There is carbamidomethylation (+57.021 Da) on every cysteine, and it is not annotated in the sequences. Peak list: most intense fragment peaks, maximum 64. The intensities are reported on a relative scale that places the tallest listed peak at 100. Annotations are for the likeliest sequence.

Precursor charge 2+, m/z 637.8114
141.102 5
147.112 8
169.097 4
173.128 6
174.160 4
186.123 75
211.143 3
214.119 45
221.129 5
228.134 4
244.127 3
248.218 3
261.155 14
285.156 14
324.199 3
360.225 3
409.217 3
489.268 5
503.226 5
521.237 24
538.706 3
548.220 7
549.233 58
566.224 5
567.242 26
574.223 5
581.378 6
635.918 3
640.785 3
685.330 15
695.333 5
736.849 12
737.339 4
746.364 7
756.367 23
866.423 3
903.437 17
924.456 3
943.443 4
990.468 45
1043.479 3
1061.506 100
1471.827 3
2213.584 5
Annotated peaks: 409.217 = y3 +YAR | 685.330 = y5 +FE | 756.367 = y6 +A | 903.437 = y7 +F | 990.468 = y8 +S | 1061.506 = y9 +A | 214.119 = b2 +NV | 285.156 = b3 +A | 521.237 = y4-NH3 | 186.123 = a2
Peptide: NVASFAFEYAR
Confidence: very high
Not ruled out: none in contention
Modified residues: none
Calculated monoisotopic mass: 1273.6091 Da
Share of listed intensity explained: 60%
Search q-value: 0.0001
Species: Caenorhabditis elegans
Measured neutral mass: 1273.608 Da
Order taken from the database: N1-V2, F7-E8, Y9-R11

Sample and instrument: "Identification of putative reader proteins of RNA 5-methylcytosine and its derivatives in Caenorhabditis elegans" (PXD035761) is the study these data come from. Organism: Caenorhabditis elegans. Sample conditions: material: whole worm lysate, RNA bait pulldown; time: gravid adult; medium: NGM plates with E. coli HB101. Peptides were produced with trypsin as the protease. Acquired on Q Exactive. These are deconvoluted peaks, so an ion of higher charge, the precursor included, can appear at its 1+ m/z.